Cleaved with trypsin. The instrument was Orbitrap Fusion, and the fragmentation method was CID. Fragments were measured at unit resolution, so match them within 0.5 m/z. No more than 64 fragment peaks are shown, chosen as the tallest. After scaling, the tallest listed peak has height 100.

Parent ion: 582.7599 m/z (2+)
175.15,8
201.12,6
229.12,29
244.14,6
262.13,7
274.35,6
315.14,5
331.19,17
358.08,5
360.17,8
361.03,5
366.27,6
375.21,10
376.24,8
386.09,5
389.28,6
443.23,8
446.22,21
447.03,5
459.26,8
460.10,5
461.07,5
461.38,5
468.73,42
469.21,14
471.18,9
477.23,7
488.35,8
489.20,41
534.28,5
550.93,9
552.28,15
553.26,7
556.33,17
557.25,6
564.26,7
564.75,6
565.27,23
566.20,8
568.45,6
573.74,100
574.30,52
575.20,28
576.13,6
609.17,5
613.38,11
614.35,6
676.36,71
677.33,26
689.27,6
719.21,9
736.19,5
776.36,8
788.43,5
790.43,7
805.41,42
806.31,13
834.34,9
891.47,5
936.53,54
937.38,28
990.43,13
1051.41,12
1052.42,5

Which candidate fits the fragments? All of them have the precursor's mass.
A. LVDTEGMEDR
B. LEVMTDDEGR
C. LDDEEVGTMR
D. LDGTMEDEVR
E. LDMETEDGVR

E; LDMETEDGVR. Looking at matched b and y ions, we get 4 for A, 7 for B, 6 for C, 9 for D and 17 for E.

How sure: 99%
Marked peaks: 573.74 = parent-18^2+, 676.36 = y6, 936.53 = y8, 805.41 = y7, 468.73 = y8^2+, 489.20 = b4, 229.12 = b2, 937.38 = y8 13C, 677.33 = y6 13C, 446.22 = y4, 331.19 = y3, 806.31 = y7 13C, 990.43 = b9, 1051.41 = y9, 834.34 = b7, 719.21 = b6, 471.18 = b4-18, 360.17 = b3, 175.15 = y1, 201.12 = a2, 788.43 = y7-17, 1052.42 = y9 13C, 891.47 = b8, 447.03 = y4 13C